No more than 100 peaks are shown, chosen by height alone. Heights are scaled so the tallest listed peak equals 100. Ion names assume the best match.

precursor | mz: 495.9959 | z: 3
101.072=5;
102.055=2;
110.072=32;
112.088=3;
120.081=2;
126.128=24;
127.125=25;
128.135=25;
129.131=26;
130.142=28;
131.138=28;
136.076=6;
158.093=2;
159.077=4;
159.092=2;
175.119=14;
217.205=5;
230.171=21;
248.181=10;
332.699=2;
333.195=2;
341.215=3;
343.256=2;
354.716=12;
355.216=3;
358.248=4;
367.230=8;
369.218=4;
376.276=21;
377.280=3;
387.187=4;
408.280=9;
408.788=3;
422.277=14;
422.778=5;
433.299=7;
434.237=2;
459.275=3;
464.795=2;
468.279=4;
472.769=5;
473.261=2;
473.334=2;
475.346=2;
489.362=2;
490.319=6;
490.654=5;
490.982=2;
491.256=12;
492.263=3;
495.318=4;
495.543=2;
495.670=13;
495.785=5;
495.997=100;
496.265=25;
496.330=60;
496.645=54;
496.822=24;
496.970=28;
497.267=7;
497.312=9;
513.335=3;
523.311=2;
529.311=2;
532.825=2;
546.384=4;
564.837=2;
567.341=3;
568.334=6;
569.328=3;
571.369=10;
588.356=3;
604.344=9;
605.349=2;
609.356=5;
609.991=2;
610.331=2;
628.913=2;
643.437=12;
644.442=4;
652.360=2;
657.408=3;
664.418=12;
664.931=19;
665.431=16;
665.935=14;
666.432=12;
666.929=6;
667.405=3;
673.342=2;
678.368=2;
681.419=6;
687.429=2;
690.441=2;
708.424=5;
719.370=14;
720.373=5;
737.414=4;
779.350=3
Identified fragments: 101.072 Imm-Q | 126.128 reporter | 127.125 reporter | 128.135 reporter | 129.131 reporter | 130.142 reporter | 131.138 reporter | 230.171 whole tag | 358.248 b2++ | 376.276 y1 | 377.280 y1 isotope | 422.277 b3++ | 422.778 b3++ isotope | 433.299 y2 | 490.319 prec-NH3+++ | 490.654 prec-NH3+++ isotope | 495.997 prec+++ | 496.330 prec+++ isotope | 546.384 y3 | 643.437 y4 | 644.442 y4 isotope
Peptide call: (+229.16)-K(+229.16)QQPLGK(+229.16)
Probability correct: 99%
Mods: a TMT 6/10/11-plex tag on the N-terminus, a TMT 6/10/11-plex tag on K1 and a TMT 6/10/11-plex tag on K7 | Formula: C59[13C]12H123N14[15N]3O16 | Calculated monoisotopic mass: 1484.9647 Da | Share of listed intensity explained: 44% | Bond coverage: 5 of 6 | Species: Rattus norvegicus

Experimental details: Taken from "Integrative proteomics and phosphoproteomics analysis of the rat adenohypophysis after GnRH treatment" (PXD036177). The specimen is from Rattus norvegicus. The sample: material: adenohypophysis; multiplexed conditions: negative control and GnRH (gonadorelin) treated. The protease used was trypsin. MS2 spectra: HCD, acquired on Q Exactive HF.